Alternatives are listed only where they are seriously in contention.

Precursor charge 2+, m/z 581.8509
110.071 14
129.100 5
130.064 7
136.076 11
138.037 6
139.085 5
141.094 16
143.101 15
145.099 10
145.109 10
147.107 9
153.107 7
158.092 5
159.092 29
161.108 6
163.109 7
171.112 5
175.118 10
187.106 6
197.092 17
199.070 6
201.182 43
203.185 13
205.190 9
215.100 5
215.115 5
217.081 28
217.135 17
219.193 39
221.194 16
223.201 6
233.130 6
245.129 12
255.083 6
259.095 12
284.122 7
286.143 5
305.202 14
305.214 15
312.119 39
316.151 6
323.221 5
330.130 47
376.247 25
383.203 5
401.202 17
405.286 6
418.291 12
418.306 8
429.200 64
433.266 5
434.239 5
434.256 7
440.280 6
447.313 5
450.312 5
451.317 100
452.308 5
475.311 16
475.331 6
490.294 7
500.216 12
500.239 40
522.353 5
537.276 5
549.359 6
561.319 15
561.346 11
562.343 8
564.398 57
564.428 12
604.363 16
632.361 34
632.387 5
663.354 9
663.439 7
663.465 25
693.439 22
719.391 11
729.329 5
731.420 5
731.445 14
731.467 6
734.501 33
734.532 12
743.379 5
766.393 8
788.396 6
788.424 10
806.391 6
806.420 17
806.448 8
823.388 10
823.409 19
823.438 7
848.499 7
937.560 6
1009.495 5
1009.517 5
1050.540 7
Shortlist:
#1 [Acetyl]-ATDVAVLK[iTRAQ8plex] | 0.99
Chemical formula: C45[13C]7H91N12[15N]O16
Mass error: -3.4 ppm
Matched intensity: 35%
Backbone bonds with an ion: 6 of 7
Observed mass: 1161.687 Da
Order taken from the database: A1-T2
Marked peaks:
451.317,y1
564.398,y2
663.465,y3
734.501,y4
215.100,b2
330.130,b3
429.200,b4
500.239,b5
197.092,b2-H2O
312.119,b3-H2O
187.106,a2
401.202,a4
316.151,internal TDV
305.214,cleaved tag

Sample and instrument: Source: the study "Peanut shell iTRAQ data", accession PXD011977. The sample originates from Arachis hypogaea. Recorded for this sample: run type: fraction series; material: shell; extract: high-pH reversed-phase peptide fraction; itraq channels: mixed treatment conditions. Digestion was done with trypsin. MS used: TripleTOF 5600.